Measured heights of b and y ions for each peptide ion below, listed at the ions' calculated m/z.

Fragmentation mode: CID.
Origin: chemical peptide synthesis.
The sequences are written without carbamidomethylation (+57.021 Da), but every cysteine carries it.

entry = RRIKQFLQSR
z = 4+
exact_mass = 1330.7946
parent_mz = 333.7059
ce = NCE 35
#mass;relative abundance;label
105.075;1;b_2+++
131.579;1;y_2++
142.769;1;b_3+++
157.108;1;b_2++
175.119;3;y_1+
185.468;1;b_4+++
195.608;3;y_3++
228.154;1;b_5+++
252.150;2;y_4++
262.151;43;y_2+
277.698;16;b_4++
313.210;1;b_2+
314.871;52;b_7+++
340.538;1;y_8+++
341.727;7;b_5++
357.558;5;b_8+++
386.568;1;b_9+++
390.210;100;y_3+
392.572;3;y_9+++
415.261;20;b_6++
426.294;1;b_3+
453.761;1;y_7++
471.803;16;b_7++
503.294;4;y_4+
510.303;1;y_8++
535.833;1;b_8++
554.389;1;b_4+
579.349;1;b_9++
588.354;1;y_9++
650.362;1;y_5+
778.421;1;y_6+

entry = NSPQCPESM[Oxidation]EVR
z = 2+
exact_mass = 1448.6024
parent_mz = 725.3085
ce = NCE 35
#mass;relative abundance;label
274.187;1;y_2+
299.135;1;b_3+
403.230;1;y_3+
427.194;2;b_4+
432.200;1;y_7++
512.215;1;y_8++
550.265;1;y_4+
576.245;1;y_9++
587.224;4;b_5+
624.771;100;y_10++
637.297;2;y_5+
668.287;7;y_11++
684.277;1;b_6+
766.340;1;y_6+
813.320;1;b_7+
863.393;18;y_7+
900.352;1;b_8+
1023.423;10;y_8+
1047.387;1;b_9+
1151.482;1;y_9+
1176.430;1;b_10+
1248.535;2;y_10+
1275.498;1;b_11+

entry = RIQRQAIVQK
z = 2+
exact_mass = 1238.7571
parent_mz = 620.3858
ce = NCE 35
#mass;relative abundance;label
270.192;2;b_2+
275.171;17;y_2+
341.709;6;b_5++
374.240;20;y_3+
377.228;12;b_6++
398.251;7;b_3+
433.770;44;b_7++
483.304;100;b_8++
485.793;3;y_8++
487.324;9;y_4+
542.335;22;y_9++
547.333;96;b_9++
554.352;29;b_4+
682.411;2;b_5+
686.420;17;y_6+
753.448;11;b_6+
842.521;6;y_7+
866.532;1;b_7+
965.600;13;b_8+
970.579;9;y_8+
1083.663;27;y_9+
1093.659;12;b_9+

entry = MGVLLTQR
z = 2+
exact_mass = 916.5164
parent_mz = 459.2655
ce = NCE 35
#mass;relative abundance;label
175.119;3;y_1+
189.069;22;b_2+
259.158;1;y_4++
288.138;58;b_3+
303.178;11;y_2+
315.700;1;y_5++
365.235;9;y_6++
393.745;2;y_7++
401.222;28;b_4+
404.225;74;y_3+
514.306;37;b_5+
517.309;87;y_4+
615.353;6;b_6+
630.393;100;y_5+
729.462;15;y_6+
743.412;4;b_7+
786.483;27;y_7+

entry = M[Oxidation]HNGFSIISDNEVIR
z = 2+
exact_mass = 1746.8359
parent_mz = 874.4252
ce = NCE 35
#mass;relative abundance;label
285.102;16;b_2+
288.203;3;y_2+
387.271;7;y_3+
399.145;6;b_3+
402.179;1;b_7++
416.712;1;y_7++
456.166;7;b_4+
473.254;1;y_8++
502.237;1;b_9++
516.314;5;y_4+
573.312;2;y_10++
603.234;28;b_5+
616.772;1;b_11++
630.357;46;y_5+
675.357;1;y_12++
681.293;1;b_12++
690.266;7;b_6+
730.827;1;b_13++
732.378;1;y_13++
745.384;15;y_6+
787.369;5;b_14++
800.908;12;y_14++
803.350;25;b_7+
832.416;100;y_7+
916.435;32;b_8+
945.500;76;y_8+
1003.467;7;b_9+
1058.584;28;y_9+
1118.494;18;b_10+
1145.616;66;y_10+
1232.536;2;b_11+
1292.684;13;y_11+
1349.706;47;y_12+
1361.579;5;b_12+
1460.647;4;b_13+
1463.749;61;y_13+
1573.732;8;b_14+
1600.808;1;y_14+

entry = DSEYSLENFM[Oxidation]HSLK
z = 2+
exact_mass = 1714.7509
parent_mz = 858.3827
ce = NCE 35
#mass;relative abundance;label
260.197;9;y_2+
332.109;17;b_3+
347.229;20;y_3+
484.288;25;y_4+
495.172;12;b_4+
511.242;6;y_8++
567.784;21;y_9++
582.204;15;b_5+
611.300;33;y_10++
631.323;43;y_5+
685.272;13;b_11++
692.832;98;y_11++
695.288;13;b_6+
757.353;38;y_12++
778.392;53;y_6+
785.330;72;b_13++
800.869;100;y_13++
824.331;31;b_7+
892.435;79;y_7+
938.374;12;b_8+
1021.477;89;y_8+
1085.442;11;b_9+
1134.561;50;y_9+
1221.593;72;y_10+
1232.478;5;b_10+
1369.536;11;b_11+
1384.657;22;y_11+
1456.568;14;b_12+
1513.699;2;y_12+
1569.653;22;b_13+

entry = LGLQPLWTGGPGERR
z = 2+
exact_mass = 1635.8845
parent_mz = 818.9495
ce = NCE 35
#mass;relative abundance;label
284.197;8;b_3+
331.220;30;y_2+
412.255;13;b_4+
415.217;1;y_8++
460.263;1;y_3+
508.257;6;y_9++
509.308;4;b_5+
517.284;1;y_4+
564.799;3;y_10++
613.325;100;y_11++
614.337;10;y_5+
622.392;10;b_6+
671.358;9;y_6+
677.355;20;y_12++
728.380;15;y_7+
731.894;3;b_14++
733.897;21;y_13++
762.408;25;y_14++
808.472;8;b_7+
829.427;8;y_8+
909.519;9;b_8+
966.541;4;b_9+
1015.507;16;y_9+
1023.562;9;b_10+
1120.615;1;b_11+
1128.591;5;y_10+
1177.636;1;b_12+
1225.644;32;y_11+
1306.679;26;b_13+
1353.702;1;y_12+
1462.780;34;b_14+
1466.786;1;y_13+

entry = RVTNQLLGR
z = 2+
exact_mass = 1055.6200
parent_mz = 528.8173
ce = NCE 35
#mass;relative abundance;label
175.119;21;y_1+
232.140;9;y_2+
236.137;1;b_4++
256.177;4;b_2+
300.167;9;b_5++
345.224;16;y_3+
357.224;12;b_3+
401.233;1;y_7++
413.251;2;b_7++
450.767;2;y_8++
458.309;17;y_4+
471.267;17;b_4+
586.367;14;y_5+
599.326;53;b_5+
700.410;14;y_6+
712.410;75;b_6+
801.458;68;y_7+
825.494;100;b_7+
882.516;66;b_8+
900.526;85;y_8+

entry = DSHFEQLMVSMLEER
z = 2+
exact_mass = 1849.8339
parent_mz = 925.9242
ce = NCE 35
#mass;relative abundance;label
304.162;12;y_2+
340.125;11;b_3+
429.193;2;b_7++
432.218;3;y_7++
433.204;8;y_3+
487.194;14;b_4+
544.247;4;b_9++
546.288;16;y_4+
554.280;3;y_9++
616.236;15;b_5+
618.310;6;y_10++
653.284;7;b_11++
677.329;15;y_5+
709.826;9;b_12++
744.295;31;b_6+
756.365;8;y_12++
764.361;78;y_6+
774.347;11;b_13++
824.895;100;y_13++
838.868;15;b_14++
857.379;63;b_7+
863.429;61;y_7+
868.411;61;y_14++

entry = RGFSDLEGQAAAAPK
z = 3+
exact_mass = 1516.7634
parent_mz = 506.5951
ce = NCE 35
#mass;relative abundance;label
147.113;2;y_1+
158.105;1;y_3++
181.103;1;b_3++
214.130;1;b_2+
229.142;1;y_5++
244.166;41;y_2+
264.661;1;y_6++
315.203;46;y_3+
328.690;5;y_7++
338.674;6;b_6++
357.201;25;y_8++
361.198;2;b_3+
386.240;22;y_4+
403.196;29;b_7++
421.722;11;y_9++
431.706;17;b_8++
448.230;4;b_4+
457.277;48;y_5+
478.264;6;y_10++
495.736;34;b_9++
528.314;48;y_6+
531.254;70;b_10++
535.777;1;y_11++
563.257;17;b_5+
566.773;34;b_11++
579.293;1;y_12++
602.291;86;b_12++
637.810;100;b_13++
656.373;13;y_7+
676.341;20;b_6+
681.338;1;y_14++
686.336;5;b_14++
713.394;29;y_8+
805.384;32;b_7+
842.437;6;y_9+
862.405;4;b_8+
955.521;1;y_10+
990.464;1;b_9+
1061.501;1;b_10+
1070.548;1;y_11+
1132.538;1;b_11+

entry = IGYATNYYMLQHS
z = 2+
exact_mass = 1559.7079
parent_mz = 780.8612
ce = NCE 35
#mass;relative abundance;label
243.109;14;y_2+
334.176;13;b_3+
371.167;10;y_3+
405.213;11;b_4+
471.213;1;y_7++
484.251;51;y_4+
506.261;6;b_5+
528.234;2;y_8++
578.758;6;y_9++
614.277;4;y_10++
615.292;76;y_5+
620.304;14;b_6+
695.808;33;y_11++
724.319;13;y_12++
728.340;39;b_12++
778.355;1;y_6+
783.367;1;b_7+
941.419;78;y_7+
946.430;16;b_8+
1055.462;81;y_8+
1077.471;22;b_9+
1156.509;100;y_9+
1190.555;11;b_10+
1227.546;40;y_10+
1318.614;17;b_11+
1390.610;4;y_11+
1447.631;6;y_12+

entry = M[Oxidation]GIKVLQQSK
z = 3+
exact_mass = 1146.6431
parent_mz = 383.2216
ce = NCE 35
#mass;relative abundance;label
147.113;1;y_1+
181.605;1;y_3++
205.064;1;b_2+
223.625;1;b_4++
234.145;1;y_2+
245.635;1;y_4++
273.159;1;b_5++
302.177;1;y_5++
318.148;1;b_3+
329.701;2;b_6++
362.203;100;y_3+
393.731;1;b_7++
415.758;5;y_7++
446.243;1;b_4+
457.760;1;b_8++
472.300;5;y_8++
490.262;5;y_4+
500.811;9;y_9++
501.276;6;b_9++
545.312;2;b_5+
603.346;1;y_5+
658.396;1;b_6+
702.414;1;y_6+
786.454;1;b_7+
830.509;1;y_7+
914.513;1;b_8+